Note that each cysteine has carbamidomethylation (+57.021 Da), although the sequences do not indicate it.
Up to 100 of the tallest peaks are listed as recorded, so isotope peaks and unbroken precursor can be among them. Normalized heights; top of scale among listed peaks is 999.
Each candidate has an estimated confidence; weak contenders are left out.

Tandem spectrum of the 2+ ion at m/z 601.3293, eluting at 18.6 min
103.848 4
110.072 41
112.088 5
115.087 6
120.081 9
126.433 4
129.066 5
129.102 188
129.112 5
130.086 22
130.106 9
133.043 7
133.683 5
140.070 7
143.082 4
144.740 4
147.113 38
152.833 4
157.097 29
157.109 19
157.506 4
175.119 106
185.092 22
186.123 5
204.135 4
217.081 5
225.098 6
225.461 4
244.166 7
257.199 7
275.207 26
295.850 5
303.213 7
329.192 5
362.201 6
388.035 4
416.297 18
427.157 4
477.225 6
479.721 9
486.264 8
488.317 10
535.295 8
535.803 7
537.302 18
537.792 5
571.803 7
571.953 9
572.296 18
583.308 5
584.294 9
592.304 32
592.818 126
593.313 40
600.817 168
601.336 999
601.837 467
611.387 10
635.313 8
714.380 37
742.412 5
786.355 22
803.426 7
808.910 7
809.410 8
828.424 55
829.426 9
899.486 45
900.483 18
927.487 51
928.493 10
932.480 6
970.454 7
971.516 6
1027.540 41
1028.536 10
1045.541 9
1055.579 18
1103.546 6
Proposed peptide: RLEEEEIKR
Probability correct: 98%
Alternative assignments: -
Precursor mass error: -1.8 ppm; Share of listed intensity explained: 13%; Bonds covered: 6 of 8; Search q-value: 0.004; Source protein: Isoform 3 of Dystonin (DST, Q03001-3); Location: 1101-1109
Fragment annotation: 112.088 [immonium R-NH3]; 129.112 [a1]; 157.109 [y1-H2O]; 175.119 [y1]; 303.213 [y2]; 416.297 [y3]; 592.818 [parent-NH3++]; 786.355 [b6]; 803.426 [y6]; 932.480 [y7]; 1027.540 [b8]; 1028.536 [b8 isotope]; 1045.541 [y8]

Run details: Organism(s): Homo sapiens. The enzyme used for digestion was trypsin. Note that the data were acquired on Q Exactive Plus with HCD fragmentation.